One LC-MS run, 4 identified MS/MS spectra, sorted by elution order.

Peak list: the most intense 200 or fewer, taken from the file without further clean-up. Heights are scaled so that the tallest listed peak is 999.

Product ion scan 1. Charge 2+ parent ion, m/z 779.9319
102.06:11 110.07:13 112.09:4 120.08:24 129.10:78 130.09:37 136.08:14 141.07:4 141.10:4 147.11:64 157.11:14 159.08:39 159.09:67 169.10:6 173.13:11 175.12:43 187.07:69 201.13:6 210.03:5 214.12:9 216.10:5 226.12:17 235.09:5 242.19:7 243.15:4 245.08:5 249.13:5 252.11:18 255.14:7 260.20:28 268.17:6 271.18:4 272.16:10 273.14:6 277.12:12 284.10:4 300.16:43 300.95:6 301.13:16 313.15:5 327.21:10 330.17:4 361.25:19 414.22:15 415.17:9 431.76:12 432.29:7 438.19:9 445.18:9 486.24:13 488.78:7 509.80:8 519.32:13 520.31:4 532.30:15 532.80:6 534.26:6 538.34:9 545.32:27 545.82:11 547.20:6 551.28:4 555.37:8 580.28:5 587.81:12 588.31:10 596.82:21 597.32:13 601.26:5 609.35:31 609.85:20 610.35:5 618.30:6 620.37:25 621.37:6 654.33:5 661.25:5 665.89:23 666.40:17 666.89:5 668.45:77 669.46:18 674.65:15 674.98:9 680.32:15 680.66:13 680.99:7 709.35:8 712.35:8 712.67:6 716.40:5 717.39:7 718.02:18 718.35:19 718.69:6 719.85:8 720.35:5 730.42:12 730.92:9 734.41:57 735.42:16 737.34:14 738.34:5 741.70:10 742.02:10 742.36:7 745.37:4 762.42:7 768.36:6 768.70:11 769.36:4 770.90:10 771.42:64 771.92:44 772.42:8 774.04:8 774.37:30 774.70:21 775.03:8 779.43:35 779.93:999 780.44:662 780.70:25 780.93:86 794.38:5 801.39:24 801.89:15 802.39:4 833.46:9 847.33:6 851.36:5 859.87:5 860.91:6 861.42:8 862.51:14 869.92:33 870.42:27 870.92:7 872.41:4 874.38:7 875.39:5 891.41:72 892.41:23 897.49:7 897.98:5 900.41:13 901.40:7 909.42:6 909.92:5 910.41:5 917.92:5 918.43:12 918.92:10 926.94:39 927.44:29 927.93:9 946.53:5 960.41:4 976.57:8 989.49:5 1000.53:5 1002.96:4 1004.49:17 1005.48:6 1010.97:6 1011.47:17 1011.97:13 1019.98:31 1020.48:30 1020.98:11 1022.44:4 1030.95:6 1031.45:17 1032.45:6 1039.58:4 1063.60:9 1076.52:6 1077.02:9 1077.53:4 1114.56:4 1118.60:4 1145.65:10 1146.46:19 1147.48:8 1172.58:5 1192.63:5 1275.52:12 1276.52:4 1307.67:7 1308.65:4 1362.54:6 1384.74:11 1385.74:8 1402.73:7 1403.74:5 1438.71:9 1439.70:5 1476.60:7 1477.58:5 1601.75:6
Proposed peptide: RQEYAQDIPAVLR (probable, 90%)
Fragment matches: 779.93 = parent²⁺ | 668.45 = y(6) | 891.41 = b(7) | 771.42 = parent-NH3²⁺ | 771.92 = parent-NH3²⁺ isotope | 175.12 = y(1) | 892.41 = b(7) isotope | 669.46 = y(6) isotope | 1004.49 = b(8) | 414.22 = b(3) | 157.11 = y(1)-H2O | 136.08 = imm. Y | 1384.74 = b(12) | 102.06 = imm. E | 1145.65 = y(10) | 538.34 = y(5)-NH3 | 555.37 = y(5) | 772.42 = parent-NH3²⁺ 2nd isotope | 1385.74 = b(12) isotope | 874.38 = b(7)-NH3 | 1402.73 = y(12) | 1403.74 = y(12) isotope | 875.39 = b(7)-NH3 isotope | 1172.58 = b(10) | 271.18 = y(2)-NH3 | 112.09 = imm. R-NH3 | 551.28 = b(9)²⁺

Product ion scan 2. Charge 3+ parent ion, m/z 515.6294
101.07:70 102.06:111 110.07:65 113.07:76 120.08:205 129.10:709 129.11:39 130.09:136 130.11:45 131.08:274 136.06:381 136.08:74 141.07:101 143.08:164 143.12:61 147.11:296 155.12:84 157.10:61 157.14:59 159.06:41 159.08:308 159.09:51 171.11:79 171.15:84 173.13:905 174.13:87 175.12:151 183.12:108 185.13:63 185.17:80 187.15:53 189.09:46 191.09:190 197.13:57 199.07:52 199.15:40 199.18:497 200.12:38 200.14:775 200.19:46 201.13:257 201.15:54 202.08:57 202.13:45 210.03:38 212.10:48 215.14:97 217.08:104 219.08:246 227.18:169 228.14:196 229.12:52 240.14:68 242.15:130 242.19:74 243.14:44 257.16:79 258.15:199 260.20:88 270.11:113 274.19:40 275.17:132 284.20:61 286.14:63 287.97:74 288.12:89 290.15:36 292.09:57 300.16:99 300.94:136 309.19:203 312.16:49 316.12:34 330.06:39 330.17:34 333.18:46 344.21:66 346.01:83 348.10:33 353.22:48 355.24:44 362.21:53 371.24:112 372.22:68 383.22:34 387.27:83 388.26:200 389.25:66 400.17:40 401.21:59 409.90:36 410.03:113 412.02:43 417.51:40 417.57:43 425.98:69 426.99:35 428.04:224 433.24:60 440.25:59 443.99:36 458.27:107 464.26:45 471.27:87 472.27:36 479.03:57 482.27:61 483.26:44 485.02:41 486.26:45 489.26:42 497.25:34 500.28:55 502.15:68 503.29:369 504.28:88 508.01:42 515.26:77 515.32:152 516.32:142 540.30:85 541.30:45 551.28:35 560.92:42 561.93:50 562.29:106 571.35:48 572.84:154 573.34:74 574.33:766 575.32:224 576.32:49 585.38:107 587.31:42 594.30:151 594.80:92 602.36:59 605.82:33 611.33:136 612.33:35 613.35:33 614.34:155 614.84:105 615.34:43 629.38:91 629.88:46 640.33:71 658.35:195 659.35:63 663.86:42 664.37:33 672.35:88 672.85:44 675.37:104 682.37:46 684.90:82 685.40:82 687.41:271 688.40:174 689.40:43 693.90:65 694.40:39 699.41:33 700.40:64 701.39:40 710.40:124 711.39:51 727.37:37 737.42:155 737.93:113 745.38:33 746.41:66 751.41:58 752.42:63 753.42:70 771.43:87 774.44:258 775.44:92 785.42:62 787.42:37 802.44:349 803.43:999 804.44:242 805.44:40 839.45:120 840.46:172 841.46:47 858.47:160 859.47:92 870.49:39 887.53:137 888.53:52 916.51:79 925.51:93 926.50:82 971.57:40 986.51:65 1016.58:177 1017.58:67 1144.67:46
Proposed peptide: ASELKELSLADLQK (secure, 99%)
Fragment matches: 574.33 = y(5) | 129.10 = y(1)-H2O | 503.29 = y(4) | 159.08 = b(2) | 147.11 = y(1) | 131.08 = a(2) | 687.41 = y(6) | 774.44 = y(7) | 388.26 = y(3) | 258.15 = y(2)-NH3 | 658.35 = b(6) | 1016.58 = y(9) | 840.46 = b(8)-H2O | 858.47 = b(8) | 737.42 = y(13)²⁺ | 572.84 = y(10)²⁺ | 887.53 = y(8) | 130.09 = y(1)-NH3 | 275.17 = y(2) | 270.11 = b(3)-H2O | 371.24 = y(3)-NH3 | 102.06 = imm. E | 458.27 = int(SELK) | 141.07 = b(2)-H2O | 300.16 = int(LAD) | 775.44 = y(7) isotope | 859.47 = b(8) isotope | 629.38 = y(11)²⁺ | 288.12 = b(3) | 771.43 = b(7) | 684.90 = y(12)-H2O²⁺ | 685.40 = y(12)-H2O²⁺ isotope | 257.16 = y(2)-H2O | 573.34 = y(10)²⁺ isotope | 640.33 = b(6)-H2O | 753.42 = b(7)-H2O | 101.07 = imm. Q | 1017.58 = y(9) isotope | 344.21 = y(6)²⁺ | 693.90 = y(12)²⁺ | 659.35 = b(6) isotope | 401.21 = b(4) | 500.28 = y(9)-NH3²⁺ | 888.53 = y(8) isotope | 312.16 = int(SEL-H2O) | 841.46 = b(8)-H2O isotope | 1144.67 = y(10) | 629.88 = y(11)²⁺ isotope | 486.26 = y(4)-NH3 | 130.11 = y(1)-H2O isotope | 694.40 = y(12)²⁺ isotope | 330.17 = int(SEL)
Apparently also in the isolation window: SIGVSNFEVAHLDR/3 at m/z 515.27, with 175.12 = y(1) | 201.13 = b(2) | 290.15 = y(2) | 540.30 = y(4) | 611.33 = y(5) | 710.40 = y(6) | 839.45 = y(7) | 986.51 = y(8)

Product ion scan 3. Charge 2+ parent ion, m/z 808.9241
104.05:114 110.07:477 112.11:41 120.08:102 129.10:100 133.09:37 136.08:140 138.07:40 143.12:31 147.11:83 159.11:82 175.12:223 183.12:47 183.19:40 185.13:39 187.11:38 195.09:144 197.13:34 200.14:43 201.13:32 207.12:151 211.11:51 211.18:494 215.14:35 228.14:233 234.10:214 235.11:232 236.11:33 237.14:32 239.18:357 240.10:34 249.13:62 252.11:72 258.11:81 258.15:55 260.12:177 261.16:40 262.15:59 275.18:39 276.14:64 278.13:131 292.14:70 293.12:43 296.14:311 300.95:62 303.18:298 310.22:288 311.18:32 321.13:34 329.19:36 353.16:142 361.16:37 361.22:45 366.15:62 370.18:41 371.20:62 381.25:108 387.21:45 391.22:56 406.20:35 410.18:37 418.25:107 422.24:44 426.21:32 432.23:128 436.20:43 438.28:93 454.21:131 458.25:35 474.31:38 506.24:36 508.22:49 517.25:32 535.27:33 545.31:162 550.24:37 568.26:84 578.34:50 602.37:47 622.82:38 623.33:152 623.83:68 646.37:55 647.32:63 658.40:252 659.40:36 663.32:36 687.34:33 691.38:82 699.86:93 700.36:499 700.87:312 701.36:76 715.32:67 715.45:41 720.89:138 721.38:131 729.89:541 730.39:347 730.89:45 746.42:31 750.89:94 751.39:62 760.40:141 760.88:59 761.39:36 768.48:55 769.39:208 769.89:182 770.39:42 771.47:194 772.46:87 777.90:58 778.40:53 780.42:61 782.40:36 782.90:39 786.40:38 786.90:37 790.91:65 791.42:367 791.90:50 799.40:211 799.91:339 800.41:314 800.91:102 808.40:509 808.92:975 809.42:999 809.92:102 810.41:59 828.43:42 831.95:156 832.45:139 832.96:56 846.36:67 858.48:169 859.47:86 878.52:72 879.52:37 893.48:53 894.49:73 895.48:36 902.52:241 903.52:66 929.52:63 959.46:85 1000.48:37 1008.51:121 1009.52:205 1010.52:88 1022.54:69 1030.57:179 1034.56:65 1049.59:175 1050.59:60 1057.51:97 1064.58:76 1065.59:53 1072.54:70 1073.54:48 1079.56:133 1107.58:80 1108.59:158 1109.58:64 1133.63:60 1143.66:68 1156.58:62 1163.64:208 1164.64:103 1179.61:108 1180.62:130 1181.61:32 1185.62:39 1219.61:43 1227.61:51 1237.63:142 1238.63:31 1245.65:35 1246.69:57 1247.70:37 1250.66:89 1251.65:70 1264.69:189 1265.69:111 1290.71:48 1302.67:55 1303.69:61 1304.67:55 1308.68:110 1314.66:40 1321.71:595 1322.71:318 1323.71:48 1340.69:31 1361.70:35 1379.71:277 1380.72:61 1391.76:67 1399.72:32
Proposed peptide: GTHGTNFMILLEQR (secure, 99%)
Fragment matches: 809.42 = parent²⁺ isotope | 808.92 = parent²⁺ | 1321.71 = y(11) | 729.89 = y(12)²⁺ | 110.07 = imm. H | 730.39 = y(12)²⁺ isotope | 1322.71 = y(11) isotope | 296.14 = b(3) | 303.18 = y(2) | 658.40 = y(5) | 902.52 = y(7) | 175.12 = y(1) | 1163.64 = y(9) | 1264.69 = y(10) | 1049.59 = y(8) | 545.31 = y(4) | 720.89 = y(12)-H2O²⁺ | 278.13 = b(3)-H2O | 454.21 = b(5) | 721.38 = y(12)-H2O²⁺ isotope | 432.23 = y(3) | 104.05 = imm. M | 1265.69 = y(10) isotope | 1164.64 = y(9) isotope | 809.92 = parent²⁺ 2nd isotope | 120.08 = imm. F | 959.46 = b(9) | 568.26 = b(6) | 1072.54 = b(10) | 846.36 = b(8) | 715.32 = b(7) | 903.52 = y(7) isotope | 371.20 = int(LEQ) | 780.42 = y(13)²⁺ | 1303.69 = y(11)-H2O | 1050.59 = y(8) isotope | 1304.67 = y(11)-NH3 | 1073.54 = b(10) isotope | 1323.71 = y(11) 2nd isotope | 730.89 = y(12)²⁺ 2nd isotope | 436.20 = b(5)-H2O | 1314.66 = b(12) | 1185.62 = b(11) | 410.18 = int(HGTN) | 550.24 = b(6)-H2O | 659.40 = y(5) isotope | 426.21 = a(5)

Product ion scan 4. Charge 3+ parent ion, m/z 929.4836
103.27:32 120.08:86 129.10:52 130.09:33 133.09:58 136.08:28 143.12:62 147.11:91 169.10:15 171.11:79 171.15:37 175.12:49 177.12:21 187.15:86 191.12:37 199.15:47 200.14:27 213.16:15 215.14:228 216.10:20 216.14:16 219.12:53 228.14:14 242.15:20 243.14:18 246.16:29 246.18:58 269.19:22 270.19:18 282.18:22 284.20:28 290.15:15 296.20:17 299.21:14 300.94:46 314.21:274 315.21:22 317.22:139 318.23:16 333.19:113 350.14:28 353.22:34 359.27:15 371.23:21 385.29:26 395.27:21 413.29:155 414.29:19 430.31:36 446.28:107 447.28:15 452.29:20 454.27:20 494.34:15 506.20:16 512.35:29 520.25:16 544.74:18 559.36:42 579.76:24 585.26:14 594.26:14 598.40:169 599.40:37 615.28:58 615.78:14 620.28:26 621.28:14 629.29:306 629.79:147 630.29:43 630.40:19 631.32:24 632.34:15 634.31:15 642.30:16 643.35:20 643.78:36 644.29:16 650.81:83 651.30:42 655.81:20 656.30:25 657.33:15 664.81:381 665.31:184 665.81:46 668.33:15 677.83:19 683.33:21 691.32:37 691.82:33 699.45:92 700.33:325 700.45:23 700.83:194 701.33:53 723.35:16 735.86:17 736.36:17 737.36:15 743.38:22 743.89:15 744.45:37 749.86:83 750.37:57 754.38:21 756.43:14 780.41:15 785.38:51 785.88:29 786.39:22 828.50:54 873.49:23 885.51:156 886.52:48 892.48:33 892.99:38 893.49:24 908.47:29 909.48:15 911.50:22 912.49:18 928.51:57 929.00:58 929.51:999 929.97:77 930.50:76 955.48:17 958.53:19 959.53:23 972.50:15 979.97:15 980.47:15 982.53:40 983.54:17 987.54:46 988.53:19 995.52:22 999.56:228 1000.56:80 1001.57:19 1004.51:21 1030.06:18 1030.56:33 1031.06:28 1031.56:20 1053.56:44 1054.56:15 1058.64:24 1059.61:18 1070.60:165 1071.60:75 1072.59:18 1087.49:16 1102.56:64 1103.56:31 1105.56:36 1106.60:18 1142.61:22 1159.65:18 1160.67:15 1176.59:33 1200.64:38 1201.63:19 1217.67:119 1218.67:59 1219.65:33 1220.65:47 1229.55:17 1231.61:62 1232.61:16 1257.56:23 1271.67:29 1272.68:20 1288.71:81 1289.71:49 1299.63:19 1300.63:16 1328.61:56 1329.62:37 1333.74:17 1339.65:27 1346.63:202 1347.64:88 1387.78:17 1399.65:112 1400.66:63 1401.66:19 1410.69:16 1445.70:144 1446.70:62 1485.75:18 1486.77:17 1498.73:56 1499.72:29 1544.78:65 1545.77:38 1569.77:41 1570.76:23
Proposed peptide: AVLEMVHQSM[+15.9949]DAAVAFANGETPAIAVK (probable, 90%)
Fragment matches: 664.81 = b(12)²⁺ | 700.33 = b(13)²⁺ | 629.29 = b(11)²⁺ | 999.56 = y(10) | 700.83 = b(13)²⁺ isotope | 665.31 = b(12)²⁺ isotope | 598.40 = y(6) | 1070.60 = y(11) | 885.51 = y(9) | 413.29 = y(4)-NH3 | 629.79 = b(11)²⁺ isotope | 317.22 = y(3) | 1217.67 = y(12) | 1399.65 = b(13) | 699.45 = y(7) | 147.11 = y(1) | 120.08 = imm. F | 749.86 = b(14)²⁺ | 1288.71 = y(13) | 1000.56 = y(10) isotope | 171.11 = b(2) | 1071.60 = y(11) isotope | 1400.66 = b(13) isotope | 143.12 = a(2) | 1218.67 = y(12) isotope | 246.18 = y(2) | 750.37 = b(14)²⁺ isotope | 1328.61 = b(12) | 1498.73 = b(14) | 828.50 = y(8) | 701.33 = b(13)²⁺ 2nd isotope | 219.12 = int(AF) | 129.10 = y(1)-H2O | 785.38 = b(15)²⁺ | 1289.71 = y(13) isotope | 886.52 = y(9) isotope | 665.81 = b(12)²⁺ 2nd isotope | 1053.56 = y(11)-NH3 | 630.29 = b(11)²⁺ 2nd isotope | 1569.77 = b(15) | 982.53 = y(10)-NH3 | 1200.64 = y(12)-NH3 | 599.40 = y(6) isotope | 691.32 = b(13)-H2O²⁺ | 1329.62 = b(12) isotope | 191.12 = int(AF-CO) | 430.31 = y(4) | 353.22 = int(PAIA) | 130.09 = y(1)-NH3 | 691.82 = b(13)-H2O²⁺ isotope | 908.47 = b(8) | 785.88 = b(15)²⁺ isotope | 1499.72 = b(14) isotope | 284.20 = b(3) | 656.30 = b(12)-NH3²⁺ | 1570.76 = b(15) isotope | 995.52 = b(9) | 282.18 = int(PAI) | 242.15 = int(AAV) | 216.10 = int(QS) | 655.81 = b(12)-H2O²⁺ | 452.29 = int(PAIAV) | 643.35 = b(6) | 1001.57 = y(10) 2nd isotope | 414.29 = y(4)-NH3 isotope | 1401.66 = b(13) 2nd isotope | 1201.63 = y(12)-NH3 isotope | 1072.59 = y(11) 2nd isotope | 243.14 = int(LE) | 1387.78 = y(14) | 983.54 = y(10)-NH3 isotope | 318.23 = y(3) isotope | 1300.63 = a(12) | 980.47 = b(19)²⁺ isotope | 169.10 = int(PA) | 290.15 = int(AFA) | 1054.56 = y(11)-NH3 isotope | 780.41 = b(7) | 979.97 = b(19)²⁺ | 213.16 = int(VL) | 909.48 = b(8) isotope | 299.21 = y(3)-H2O
Apparently also in the isolation window: TLVVVDEDNENAILSAR/2 at m/z 929.49, with 175.12 = y(1) | 215.14 = b(2) | 246.16 = y(2) | 314.21 = b(3) | 333.19 = y(3) | 446.28 = y(4) | 512.35 = b(5) | 559.36 = y(5) | 630.40 = y(6) | 744.45 = y(7) | 873.49 = y(8) | 1102.56 = y(10) | 1231.61 = y(11) | 1299.63 = b(12) | 1346.63 = y(12) | 1445.70 = y(13) | 1544.78 = y(14)

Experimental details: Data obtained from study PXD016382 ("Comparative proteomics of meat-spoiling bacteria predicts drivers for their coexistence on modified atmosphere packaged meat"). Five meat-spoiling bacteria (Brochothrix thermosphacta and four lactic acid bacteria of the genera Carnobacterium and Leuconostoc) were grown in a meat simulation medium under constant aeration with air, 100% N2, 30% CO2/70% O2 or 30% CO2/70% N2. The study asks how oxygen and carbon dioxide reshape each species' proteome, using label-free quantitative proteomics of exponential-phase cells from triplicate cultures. Conditions of this sample: material: bacterial cells; medium: meat simulation medium; time: exponential growth phase. Protein digestion was performed with trypsin. Acquisition: HCD on Q Exactive HF-X.